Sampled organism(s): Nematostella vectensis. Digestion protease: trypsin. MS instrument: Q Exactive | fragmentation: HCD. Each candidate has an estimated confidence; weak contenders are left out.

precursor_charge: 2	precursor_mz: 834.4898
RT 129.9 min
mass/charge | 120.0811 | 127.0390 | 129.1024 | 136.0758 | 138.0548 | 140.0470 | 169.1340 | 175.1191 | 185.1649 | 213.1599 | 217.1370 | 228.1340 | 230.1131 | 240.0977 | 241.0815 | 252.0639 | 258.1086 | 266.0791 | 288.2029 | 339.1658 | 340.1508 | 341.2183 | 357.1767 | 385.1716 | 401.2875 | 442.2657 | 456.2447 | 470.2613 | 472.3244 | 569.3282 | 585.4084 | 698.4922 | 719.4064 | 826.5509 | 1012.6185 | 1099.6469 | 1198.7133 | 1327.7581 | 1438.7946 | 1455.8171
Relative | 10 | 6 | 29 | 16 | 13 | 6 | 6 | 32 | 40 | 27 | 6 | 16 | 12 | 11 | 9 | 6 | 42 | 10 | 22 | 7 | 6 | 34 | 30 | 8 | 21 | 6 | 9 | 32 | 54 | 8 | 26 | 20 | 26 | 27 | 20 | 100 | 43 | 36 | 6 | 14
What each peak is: y1 +R (175.1191) | y2 +L (288.2029) | y3 +L (401.2875) | y4 +A (472.3244) | y5 +I (585.4084) | y6 +L (698.4922) | y7 +Q (826.5509) | y8 +E(+57.02) (1012.6185) | y9 +S (1099.6469) | y10 +V (1198.7133) | y11 +E (1327.7581) | y12 +Q (1455.8171) | b2 +IV (213.1599) | b3 +Q (341.2183) | b4 +E (470.2613) | b5 +V (569.3282) | y12-NH3 (1438.7946) | y12-H2O^2 (719.4064) | a2 (185.1649) | a4 (442.2657) | int VQ (228.1340) | int QE-CO (230.1131) | int QE-H2O (240.0977) | int QE (258.1086) | int VQE-H2O (339.1658) | int VQE (357.1767) | int VQEV (456.2447)
Rank 1: IVQEVSE(+57.02)QLIALLR - strong, 90%
Error: +2.0 ppm; Matched intensity: 85%; Cleavages seen: 12 of 13; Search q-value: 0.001; Source protein: Vitellogenin (NEMVEDRAFT_v1g205229, A7S177); Residues: 859-872; Measured neutral mass: 1666.965 Da